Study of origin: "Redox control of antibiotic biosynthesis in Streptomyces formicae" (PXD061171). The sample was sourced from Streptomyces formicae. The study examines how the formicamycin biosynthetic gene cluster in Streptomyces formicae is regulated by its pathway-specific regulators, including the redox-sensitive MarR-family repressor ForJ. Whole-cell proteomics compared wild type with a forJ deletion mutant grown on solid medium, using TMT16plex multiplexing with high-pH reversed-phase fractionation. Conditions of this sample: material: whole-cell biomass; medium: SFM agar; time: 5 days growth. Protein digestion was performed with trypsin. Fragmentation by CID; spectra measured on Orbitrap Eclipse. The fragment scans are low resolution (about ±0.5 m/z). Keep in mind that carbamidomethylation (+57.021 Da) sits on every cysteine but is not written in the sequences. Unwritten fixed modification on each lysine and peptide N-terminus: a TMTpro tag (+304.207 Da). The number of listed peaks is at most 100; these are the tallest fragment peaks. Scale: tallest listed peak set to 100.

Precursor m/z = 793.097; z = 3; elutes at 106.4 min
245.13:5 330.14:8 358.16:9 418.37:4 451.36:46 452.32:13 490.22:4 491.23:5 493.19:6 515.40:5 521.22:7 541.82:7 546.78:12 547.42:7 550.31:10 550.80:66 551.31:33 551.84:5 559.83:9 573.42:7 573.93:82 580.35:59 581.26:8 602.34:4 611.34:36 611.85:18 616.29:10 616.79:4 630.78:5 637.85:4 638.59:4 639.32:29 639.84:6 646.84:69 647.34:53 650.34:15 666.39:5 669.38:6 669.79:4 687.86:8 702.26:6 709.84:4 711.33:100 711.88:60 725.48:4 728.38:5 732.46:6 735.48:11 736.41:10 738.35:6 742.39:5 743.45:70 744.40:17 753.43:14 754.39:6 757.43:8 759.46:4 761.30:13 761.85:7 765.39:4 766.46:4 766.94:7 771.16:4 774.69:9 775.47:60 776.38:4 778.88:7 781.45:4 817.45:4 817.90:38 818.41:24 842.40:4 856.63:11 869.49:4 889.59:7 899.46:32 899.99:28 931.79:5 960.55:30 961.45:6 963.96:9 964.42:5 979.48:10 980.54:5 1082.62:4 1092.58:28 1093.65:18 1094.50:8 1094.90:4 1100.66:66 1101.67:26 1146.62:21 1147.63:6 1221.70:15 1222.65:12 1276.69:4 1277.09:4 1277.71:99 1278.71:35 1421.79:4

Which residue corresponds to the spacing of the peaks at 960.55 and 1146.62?
Spacing 186.07 -> tryptophan (W), residue mass 186.08.

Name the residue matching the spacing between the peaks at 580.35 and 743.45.
Peak-to-peak difference 163.10; matches tyrosine (Y), residue mass 163.06.

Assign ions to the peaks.
y1 451.36, y2 580.35, y3 743.45, y4 856.63, y6 1100.66, y6^2+ 550.80, y7^2+ 616.29, y9^2+ 766.94, b1 418.37, b6 960.55, b7 1146.62, b7^2+ 573.93, b8 1277.71, b8^2+ 639.32, b9^2+ 687.86, b10^2+ 761.30, b11^2+ 817.90, b12^2+ 899.46, b13^2+ 963.96, y3-18 725.48, y6-18 1082.62, b4-17 757.43, y1 isotope 452.32, y2 isotope 581.26, y3 isotope 744.40, b6 isotope 961.45, y6 isotope 1101.67, b7 isotope 1147.63, b8 isotope 1278.71

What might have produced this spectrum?
1) ILDQADWMPFLYEK: confident

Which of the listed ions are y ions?
y1, y2, y3, y4, y6, y7 and y9.

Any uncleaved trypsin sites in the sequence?
No site was missed.